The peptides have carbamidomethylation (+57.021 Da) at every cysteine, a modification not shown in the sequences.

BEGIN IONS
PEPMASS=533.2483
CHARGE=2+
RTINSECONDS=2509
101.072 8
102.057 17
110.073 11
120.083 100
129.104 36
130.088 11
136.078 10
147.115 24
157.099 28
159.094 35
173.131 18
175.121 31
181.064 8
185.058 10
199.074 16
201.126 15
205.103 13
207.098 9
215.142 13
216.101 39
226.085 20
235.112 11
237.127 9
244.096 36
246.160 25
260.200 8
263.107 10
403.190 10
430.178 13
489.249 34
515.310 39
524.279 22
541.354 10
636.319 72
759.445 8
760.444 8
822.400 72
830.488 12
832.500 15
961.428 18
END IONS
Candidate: NEWFNEAR
Assignment confidence: 99%
Modifications: none
Monoisotopic mass: 1064.4676 Da
Precursor mass error: +13.6 ppm
Bond coverage: 5 of 7
Labelled peaks: 102.057 -> Imm-E; 120.083 -> Imm-F; 159.094 -> Imm-W; 175.121 -> y1; 216.101 -> a2; 226.085 -> b2-H2O; 244.096 -> b2; 246.160 -> y2; 403.190 -> y6-NH3++; 430.178 -> b3; 489.249 -> y4; 636.319 -> y5; 822.400 -> y6

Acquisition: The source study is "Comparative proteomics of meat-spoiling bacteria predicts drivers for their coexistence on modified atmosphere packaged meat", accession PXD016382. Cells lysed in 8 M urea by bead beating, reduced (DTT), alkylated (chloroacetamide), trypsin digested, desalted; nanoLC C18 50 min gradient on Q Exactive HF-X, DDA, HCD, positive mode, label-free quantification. The sample: material: bacterial cells; medium: meat simulation medium; time: exponential growth phase. Digestion: trypsin. Acquisition details: instrument Q Exactive HF-X, fragmentation HCD.